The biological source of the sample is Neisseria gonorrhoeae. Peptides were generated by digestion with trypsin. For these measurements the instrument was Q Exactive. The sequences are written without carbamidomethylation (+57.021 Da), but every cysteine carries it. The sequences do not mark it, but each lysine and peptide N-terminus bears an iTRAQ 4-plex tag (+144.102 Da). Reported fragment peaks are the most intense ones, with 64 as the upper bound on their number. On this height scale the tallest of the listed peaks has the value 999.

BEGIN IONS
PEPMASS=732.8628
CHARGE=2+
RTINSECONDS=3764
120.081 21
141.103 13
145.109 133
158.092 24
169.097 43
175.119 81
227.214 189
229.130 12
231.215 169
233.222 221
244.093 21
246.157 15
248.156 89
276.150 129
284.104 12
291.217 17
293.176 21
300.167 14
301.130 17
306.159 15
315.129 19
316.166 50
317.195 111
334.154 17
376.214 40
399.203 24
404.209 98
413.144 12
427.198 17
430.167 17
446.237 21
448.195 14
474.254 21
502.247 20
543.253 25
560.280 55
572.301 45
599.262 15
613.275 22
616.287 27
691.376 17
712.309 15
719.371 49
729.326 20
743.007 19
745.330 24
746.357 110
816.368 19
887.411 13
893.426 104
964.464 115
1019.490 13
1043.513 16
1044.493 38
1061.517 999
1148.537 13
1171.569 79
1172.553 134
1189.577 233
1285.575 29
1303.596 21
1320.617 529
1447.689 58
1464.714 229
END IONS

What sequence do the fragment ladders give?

Since the precursor at m/z 732.8628 has charge 2+, its neutral mass is 1463.711 Da.

The y-ion series, read from the C-terminus, with a start of 19.018 (water plus a proton):
y1 175.119: +156.101 = R
y2 246.157: +71.038 = A
y3 317.195: +71.038 = A
y4 446.237: +129.042 = E
y5 560.280: +114.043 = N
y6 746.357: +186.077 = W
y7 893.426: +147.069 = F
y8 964.464: +71.038 = A
y9 1061.517: +97.053 = P
y10 1189.577: +128.060 = Q
Remainder from the last y ion to MH+: 275.14 = M with the terminal +144.10

b series, read from the N-terminus, beginning at a proton (1.007):
b1 276.150: +275.143 = M with the terminal +144.10
b2 404.209: +128.059 = Q
b4 572.301: +168.092 = possibly A + P
b5 719.371: +147.070 = F
b7 1019.490: +300.119 = possibly H + Y, or N + W
b8 1148.537: +129.047 = E
End of the b ladder to MH+ - H2O: 298.17 = a gap, not read here

Match: MQPAFWNEAAR, calculated mass 1463.710 Da.

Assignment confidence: near certain, 99%
Fragment ions: 1061.517 -> y9; 1189.577 -> y10; 1464.714 -> p; 1172.553 -> y10-NH3; 145.109 -> whole tag; 276.150 -> b1; 964.464 -> y8; 317.195 -> y3; 746.357 -> y6; 893.426 -> y7; 404.209 -> b2; 248.156 -> a1; 175.119 -> y1; 1171.569 -> y10-H2O; 560.280 -> y5; 316.166 -> PAF internal; 719.371 -> b5; 572.301 -> b4; 169.097 -> PA internal; 376.214 -> a2; 1044.493 -> y9-NH3; 616.287 -> PAFWN internal; 543.253 -> y5-NH3; 158.092 -> y1-NH3; 745.330 -> PAFWNE internal; 244.093 -> NE internal; 446.237 -> y4; 120.081 -> immonium F; 729.326 -> y6-NH3; 502.247 -> PAFW internal; 315.129 -> NEA internal; 334.154 -> FW internal; 301.130 -> WN internal; 691.376 -> a5; 1043.513 -> y9-H2O; 246.157 -> y2; 306.159 -> FW-CO internal; 300.167 -> y3-NH3; 1019.490 -> b7; 141.103 -> PA-CO internal; 1148.537 -> b8; 229.130 -> y2-NH3